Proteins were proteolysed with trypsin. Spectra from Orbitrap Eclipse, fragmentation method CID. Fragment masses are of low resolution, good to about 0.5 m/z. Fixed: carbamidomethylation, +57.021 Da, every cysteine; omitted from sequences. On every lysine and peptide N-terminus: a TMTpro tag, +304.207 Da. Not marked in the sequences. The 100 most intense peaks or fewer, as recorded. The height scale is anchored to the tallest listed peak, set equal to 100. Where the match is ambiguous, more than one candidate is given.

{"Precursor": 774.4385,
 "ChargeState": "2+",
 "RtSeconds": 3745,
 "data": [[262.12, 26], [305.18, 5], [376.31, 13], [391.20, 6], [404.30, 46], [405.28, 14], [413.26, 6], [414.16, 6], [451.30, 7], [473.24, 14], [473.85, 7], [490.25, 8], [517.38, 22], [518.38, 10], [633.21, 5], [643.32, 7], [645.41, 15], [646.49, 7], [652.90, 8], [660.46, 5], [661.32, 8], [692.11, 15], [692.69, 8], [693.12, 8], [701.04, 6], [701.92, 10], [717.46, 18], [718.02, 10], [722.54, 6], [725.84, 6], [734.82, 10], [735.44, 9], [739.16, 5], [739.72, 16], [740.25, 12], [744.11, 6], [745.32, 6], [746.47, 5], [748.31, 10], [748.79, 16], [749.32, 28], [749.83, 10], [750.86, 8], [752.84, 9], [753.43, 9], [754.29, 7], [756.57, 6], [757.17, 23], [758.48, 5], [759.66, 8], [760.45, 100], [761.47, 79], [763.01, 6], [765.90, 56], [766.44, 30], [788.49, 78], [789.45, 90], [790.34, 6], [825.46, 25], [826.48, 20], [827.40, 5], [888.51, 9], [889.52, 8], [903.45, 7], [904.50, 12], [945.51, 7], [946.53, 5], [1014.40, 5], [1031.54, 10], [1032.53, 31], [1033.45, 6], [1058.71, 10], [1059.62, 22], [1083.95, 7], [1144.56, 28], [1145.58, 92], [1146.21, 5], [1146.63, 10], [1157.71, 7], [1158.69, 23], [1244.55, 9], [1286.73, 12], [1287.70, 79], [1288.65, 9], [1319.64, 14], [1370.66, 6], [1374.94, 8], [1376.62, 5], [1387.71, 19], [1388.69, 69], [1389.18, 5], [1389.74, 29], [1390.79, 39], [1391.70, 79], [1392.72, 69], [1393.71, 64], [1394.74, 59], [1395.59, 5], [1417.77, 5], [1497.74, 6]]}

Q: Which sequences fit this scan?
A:
1. VLQDQGLVESR: 0.99

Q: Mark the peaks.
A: {"262.12": "y2", "391.20": "y3", "490.25": "y4", "660.46": "y6", "788.49": "y7", "903.45": "y8", "1031.54": "y9", "1144.56": "y10", "404.30": "b1", "517.38": "b2", "645.41": "b3", "760.45": "b4", "888.51": "b5", "945.51": "b6", "1058.71": "b7", "1157.71": "b8", "1286.73": "b9", "473.24": "y4-NH3", "643.32": "y6-NH3", "1014.40": "y9-NH3", "376.31": "a1", "765.90": "p-H2O 2+", "405.28": "b1 iso1", "518.38": "b2 iso1", "646.49": "b3 iso1", "946.53": "b6 iso1"}